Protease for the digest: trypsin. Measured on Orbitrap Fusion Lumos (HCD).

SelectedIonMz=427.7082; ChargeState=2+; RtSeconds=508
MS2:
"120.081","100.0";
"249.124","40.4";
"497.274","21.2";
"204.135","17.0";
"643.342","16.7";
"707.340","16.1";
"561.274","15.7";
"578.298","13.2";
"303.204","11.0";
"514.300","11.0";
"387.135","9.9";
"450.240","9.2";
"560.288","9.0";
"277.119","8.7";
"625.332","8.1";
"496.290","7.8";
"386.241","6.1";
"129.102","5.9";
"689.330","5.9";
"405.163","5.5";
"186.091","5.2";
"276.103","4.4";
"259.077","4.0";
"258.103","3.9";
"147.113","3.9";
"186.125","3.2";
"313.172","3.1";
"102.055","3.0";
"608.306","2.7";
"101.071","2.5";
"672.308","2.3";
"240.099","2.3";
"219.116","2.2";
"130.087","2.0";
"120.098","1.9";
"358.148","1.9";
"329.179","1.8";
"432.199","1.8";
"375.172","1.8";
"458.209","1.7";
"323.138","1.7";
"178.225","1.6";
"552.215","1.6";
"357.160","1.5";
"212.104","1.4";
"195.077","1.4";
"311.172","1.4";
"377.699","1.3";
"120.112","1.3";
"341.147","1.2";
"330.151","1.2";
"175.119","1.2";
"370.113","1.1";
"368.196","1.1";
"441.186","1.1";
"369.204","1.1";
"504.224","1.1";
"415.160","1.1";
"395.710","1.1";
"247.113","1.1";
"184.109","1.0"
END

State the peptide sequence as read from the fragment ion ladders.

Precursor at m/z 427.7082 and 2+, hence neutral mass 853.402 Da.

Start at 19.018 (water plus a proton) and follow the y series from the C-terminus:
y1 147.113: +128.095 = K
y2 204.135: +57.022 = G
y3 303.204: +99.069 = V
y4 450.240: +147.036 = M(+15.99)
y5 578.298: +128.058 = Q
y6 707.340: +129.042 = E
Beyond the last y ion, up to the whole peptide (MH+): 147.07 = F

With a proton (1.007) as the starting point, the b ladder from the N-terminus reads:
b2 277.119: +276.112 = a mass that would fit E + F
b4 552.215: +275.096 = a mass that would fit M(+15.99) + Q
Remainder from the last b ion to MH+ minus water: 284.18 = a mass that would fit K + R

The matched sequence, FEQM(+15.99)VGK, has a theoretical mass of 853.400 Da.

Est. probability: 99%
Matched peaks: immonium Q (101.071), immonium E (102.055), immonium F (120.081), y1-H2O (129.102), y1-NH3 (130.087), y1 (147.113), y2-H2O (186.125), y2 (204.135), M(+15.99)V-CO internal (219.116), M(+15.99)V internal (247.113), a2 (249.124), QM(+15.99) internal (276.103), b2 (277.119), y3 (303.204), QM(+15.99)V internal (375.172), y4-CH4SO (386.241), prec-CH4SO^2 (395.710), y4 (450.240), y5-CH4SO (514.300), b4 (552.215), y5-NH3 (561.274), y5 (578.298), y6-CH4SO (643.342), y6-H2O (689.330), y6 (707.340)